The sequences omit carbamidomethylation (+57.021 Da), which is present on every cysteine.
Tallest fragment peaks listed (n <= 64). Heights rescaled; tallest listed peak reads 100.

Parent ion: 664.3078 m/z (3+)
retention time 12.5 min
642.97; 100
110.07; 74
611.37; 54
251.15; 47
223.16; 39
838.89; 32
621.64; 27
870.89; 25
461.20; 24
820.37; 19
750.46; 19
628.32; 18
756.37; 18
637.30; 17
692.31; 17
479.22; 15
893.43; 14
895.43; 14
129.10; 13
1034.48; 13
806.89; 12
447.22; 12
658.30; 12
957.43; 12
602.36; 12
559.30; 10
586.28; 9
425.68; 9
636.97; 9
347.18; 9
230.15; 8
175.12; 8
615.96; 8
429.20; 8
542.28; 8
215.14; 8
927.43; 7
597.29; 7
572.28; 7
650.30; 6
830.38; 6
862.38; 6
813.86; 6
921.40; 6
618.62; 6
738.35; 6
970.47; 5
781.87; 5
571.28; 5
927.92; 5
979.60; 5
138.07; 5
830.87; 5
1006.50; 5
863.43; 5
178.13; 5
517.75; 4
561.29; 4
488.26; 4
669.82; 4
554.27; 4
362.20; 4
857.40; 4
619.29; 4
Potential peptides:
1. HLNSHM(ox)NALHQGM(ox)QANR, 99%
PTMs: oxidation on M6 and oxidation on M13 | Calculated mass: 1989.9010 Da | Precursor mass error: +0.3 ppm | Matched intensity: 65% | Backbone bonds with an ion: 10 of 16 | From protein: Glucose-6-phosphate 1-dehydrogenase X (G6pdx, Q00612) | Residues: 120-136 | Taxon: Mus musculus | Order not shown by the fragments: S4-N7, G12-M13, Q14-N16
Annotated peaks: 175.12 [y1], 488.26 [y4], 692.31 [y6], 820.37 [y7], 957.43 [y8], 479.22 [y8^2], 571.28 [y10^2], 813.86 [y14^2], 870.89 [y15^2], 927.43 [y16^2], 618.62 [y16^3], 251.15 [b2], 425.68 [b7^2], 921.40 [b8], 461.20 [b8^2], 1034.48 [b9], 517.75 [b9^2], 586.28 [b10^2], 650.30 [b11^2], 628.32 [y6-CH4SO], 756.37 [y7-CH4SO], 893.43 [y8-CH4SO], 781.87 [y14-CH4SO^2], 838.89 [y15-CH4SO^2], 862.38 [y15-NH3^2], 895.43 [y16-CH4SO^2], 347.18 [b3-H2O], 857.40 [b8-CH4SO], 223.16 [a2], 642.97 [parent-CH4SO^3], 658.30 [parent-H2O^3], 110.07 [immonium H]

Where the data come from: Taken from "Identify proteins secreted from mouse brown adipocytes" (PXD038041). The sample derives from Mus musculus. Experimental condition: strain: immortalized brown preadipocytes; material: conditioned medium of differentiated brown adipocytes; medium: serum-free medium, 24 h; extract: 3-kDa concentrated secreted proteins, in-gel tryptic digest. Proteins were subjected to digestion with trypsin. Mass spectrometer: Q Exactive.